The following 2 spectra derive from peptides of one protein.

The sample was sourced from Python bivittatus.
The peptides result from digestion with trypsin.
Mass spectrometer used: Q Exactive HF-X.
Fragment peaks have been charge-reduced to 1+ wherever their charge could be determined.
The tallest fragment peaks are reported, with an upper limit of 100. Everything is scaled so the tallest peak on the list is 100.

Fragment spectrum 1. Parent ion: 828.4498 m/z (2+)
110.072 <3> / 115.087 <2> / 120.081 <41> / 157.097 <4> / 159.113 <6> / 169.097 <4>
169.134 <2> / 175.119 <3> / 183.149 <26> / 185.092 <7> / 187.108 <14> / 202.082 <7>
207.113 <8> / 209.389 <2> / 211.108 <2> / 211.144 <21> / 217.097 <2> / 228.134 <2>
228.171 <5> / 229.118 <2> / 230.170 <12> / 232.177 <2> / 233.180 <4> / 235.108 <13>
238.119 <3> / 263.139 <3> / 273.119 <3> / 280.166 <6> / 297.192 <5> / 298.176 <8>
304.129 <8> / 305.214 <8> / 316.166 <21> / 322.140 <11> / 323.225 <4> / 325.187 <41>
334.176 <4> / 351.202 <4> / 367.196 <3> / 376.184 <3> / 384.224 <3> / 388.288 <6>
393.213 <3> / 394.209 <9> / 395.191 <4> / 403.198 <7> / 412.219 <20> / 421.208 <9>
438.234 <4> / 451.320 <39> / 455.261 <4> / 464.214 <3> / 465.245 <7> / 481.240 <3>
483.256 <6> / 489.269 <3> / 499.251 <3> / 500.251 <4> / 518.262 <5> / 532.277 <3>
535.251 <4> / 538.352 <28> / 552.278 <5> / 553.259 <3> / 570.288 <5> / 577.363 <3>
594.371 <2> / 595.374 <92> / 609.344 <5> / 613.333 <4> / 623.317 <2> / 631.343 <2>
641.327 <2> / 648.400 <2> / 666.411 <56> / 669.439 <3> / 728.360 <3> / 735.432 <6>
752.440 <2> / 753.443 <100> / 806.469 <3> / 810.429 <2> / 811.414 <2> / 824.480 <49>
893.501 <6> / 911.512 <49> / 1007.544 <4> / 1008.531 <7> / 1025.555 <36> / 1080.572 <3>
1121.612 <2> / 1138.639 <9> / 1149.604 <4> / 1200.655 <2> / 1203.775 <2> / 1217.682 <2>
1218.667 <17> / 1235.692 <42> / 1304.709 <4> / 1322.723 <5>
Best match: VSFSPLNSASAGSK[TMTpro]
Chance of being right: 99%
Peak identities: 120.081 F immonium, 157.097 SP-CO internal, 159.113 a2, 169.097 b2-H2O, 183.149 PL-CO internal, 185.092 SP internal, 187.108 b2, 202.082 NS internal, 207.113 SF-CO internal, 211.144 PL internal, 217.097 SF-H2O internal, 228.134 LN internal, 235.108 SF internal, 273.119 NSA internal, 280.166 SPL-H2O internal, 298.176 SPL internal, 304.129 SFS-H2O internal, 305.214 whole tag, 316.166 b3-H2O, 322.140 SFS internal, 325.187 PLN internal, 334.176 b3, 393.213 a4, 403.198 b4-H2O, 412.219 SPLN internal, 421.208 b4, 451.320 y1, 483.256 PLNSA internal, 500.251 b5-H2O, 518.262 b5, 538.352 y2, 570.288 PLNSAS internal, 577.363 y3-H2O, 595.374 y3, 609.344 y10-H2O^2+, 613.333 b6-H2O, 631.343 b6, 648.400 y4-H2O, 666.411 y4, 728.360 b7-NH3, 735.432 y5-H2O, 753.443 y5, 806.469 y6-H2O, 824.480 y6, 893.501 y7-H2O, 911.512 y7, 1007.544 y8-H2O, 1008.531 y8-NH3, 1025.555 y8, 1121.612 y9-NH3, 1138.639 y9, 1217.682 y10-H2O, 1218.667 y10-NH3, 1235.692 y10, 1304.709 y11-H2O, 1322.723 y11

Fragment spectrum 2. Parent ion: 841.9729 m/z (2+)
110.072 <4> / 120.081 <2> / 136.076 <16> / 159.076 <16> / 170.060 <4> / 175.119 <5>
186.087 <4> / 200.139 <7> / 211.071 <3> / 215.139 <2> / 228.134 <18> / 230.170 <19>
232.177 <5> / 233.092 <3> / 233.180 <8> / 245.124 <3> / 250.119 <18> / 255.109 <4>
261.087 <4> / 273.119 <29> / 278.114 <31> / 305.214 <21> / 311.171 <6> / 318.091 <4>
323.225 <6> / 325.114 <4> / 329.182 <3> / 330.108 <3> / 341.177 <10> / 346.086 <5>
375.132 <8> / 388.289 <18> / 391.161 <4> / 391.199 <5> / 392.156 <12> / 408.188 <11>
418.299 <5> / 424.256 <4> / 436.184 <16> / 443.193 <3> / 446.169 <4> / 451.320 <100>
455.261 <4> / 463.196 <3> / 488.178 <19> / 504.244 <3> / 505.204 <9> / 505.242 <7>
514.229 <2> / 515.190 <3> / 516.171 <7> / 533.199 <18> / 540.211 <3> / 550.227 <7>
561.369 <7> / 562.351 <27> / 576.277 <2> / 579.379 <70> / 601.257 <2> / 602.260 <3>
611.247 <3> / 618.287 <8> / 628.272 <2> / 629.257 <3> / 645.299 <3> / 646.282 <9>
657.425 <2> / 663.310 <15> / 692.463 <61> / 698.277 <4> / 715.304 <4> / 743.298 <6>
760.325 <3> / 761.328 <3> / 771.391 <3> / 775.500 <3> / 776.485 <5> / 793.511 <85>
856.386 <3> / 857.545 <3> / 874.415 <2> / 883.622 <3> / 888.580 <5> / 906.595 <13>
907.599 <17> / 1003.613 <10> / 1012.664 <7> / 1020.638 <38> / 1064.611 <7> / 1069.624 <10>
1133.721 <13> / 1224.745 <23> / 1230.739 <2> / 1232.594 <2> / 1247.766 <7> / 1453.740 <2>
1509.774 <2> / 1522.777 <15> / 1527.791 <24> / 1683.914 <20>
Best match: SANYNLNLTLQK[TMTpro]
Chance of being right: 99%
Peak identities: 136.076 Y immonium, 159.076 b2, 186.087 AN internal, 200.139 NL-CO internal, 215.139 LT internal, 228.134 NL internal, 245.124 a3, 250.119 NY-CO internal, 255.109 b3-H2O, 273.119 b3, 278.114 NY internal, 305.214 whole tag, 311.171 NLT-H2O internal, 329.182 NLT internal, 391.199 YNL internal, 392.156 NYN internal, 408.188 a4, 436.184 b4, 451.320 y1, 455.261 NLNL internal, 463.196 ANYN internal, 505.242 NYNL internal, 533.199 b5-NH3, 550.227 b5, 561.369 y2-H2O, 562.351 y2-NH3, 579.379 y2, 645.299 b6-H2O, 646.282 b6-NH3, 663.310 b6, 692.463 y3, 760.325 b7-NH3, 775.500 y4-H2O, 776.485 y4-NH3, 793.511 y4, 888.580 y5-H2O, 906.595 y5, 1003.613 y6-NH3, 1020.638 y6, 1133.721 y7, 1230.739 y8-NH3, 1247.766 y8

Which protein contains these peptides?
LIM domain-binding protein 3-like isoform X1 (LOC103060090, A0A9F5MYT2).

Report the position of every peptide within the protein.
SANYNLNLTLQK (71-82), VSFSPLNSASAGSK (118-131).

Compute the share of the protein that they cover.
Sequence coverage is 8% (26 of 313 residues).